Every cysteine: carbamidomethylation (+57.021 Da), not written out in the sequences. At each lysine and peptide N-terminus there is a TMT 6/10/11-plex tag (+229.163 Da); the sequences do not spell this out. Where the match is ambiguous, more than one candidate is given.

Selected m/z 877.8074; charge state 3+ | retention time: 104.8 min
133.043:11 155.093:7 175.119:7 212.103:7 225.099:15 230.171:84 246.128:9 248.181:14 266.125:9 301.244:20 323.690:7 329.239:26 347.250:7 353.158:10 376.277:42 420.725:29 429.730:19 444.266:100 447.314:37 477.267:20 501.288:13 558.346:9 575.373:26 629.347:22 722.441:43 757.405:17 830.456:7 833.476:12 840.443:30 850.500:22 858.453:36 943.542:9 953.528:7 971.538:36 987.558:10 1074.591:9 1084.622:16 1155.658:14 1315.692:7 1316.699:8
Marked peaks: 376.28 -> y1, 447.31 -> y2, 575.37 -> y3, 722.44 -> y4, 850.50 -> y5, 987.56 -> y6, 1074.59 -> y7, 329.24 -> b1, 444.27 -> b2, 501.29 -> b3, 629.35 -> b4, 757.41 -> b5, 858.45 -> b6, 971.54 -> b7, 1084.62 -> b8, 1155.66 -> b9, 1315.69 -> b10, 558.35 -> y3-NH3, 833.48 -> y5-NH3, 840.44 -> b6-H2O, 953.53 -> b7-H2O, 301.24 -> a1, 830.46 -> a6, 943.54 -> a7, 225.10 -> internal SH, 266.13 -> internal HQ, 353.16 -> internal SHQ, 133.04 -> imm(C(cam)), 230.17 -> cleaved tag, 1316.70 -> b10 M+1
Peptide: VDGQQTIIACIESHQFQAK
Match probability: 0.99
Mods: only the fixed ones
Chemical formula: C109[13C]8H189N29[15N]2O35S
Error: +4.2 ppm
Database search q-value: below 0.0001
Source protein: F-actin-capping protein subunit alpha-2 (Capza2, P47754)
Protein's organism: Mus musculus
Precursor neutral mass: 2630.400 Da

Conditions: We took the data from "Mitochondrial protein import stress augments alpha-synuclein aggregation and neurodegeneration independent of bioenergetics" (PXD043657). The sample was taken from Mus musculus. The protein sample was treated with trypsin for digestion. The instrument used was Orbitrap Fusion Lumos.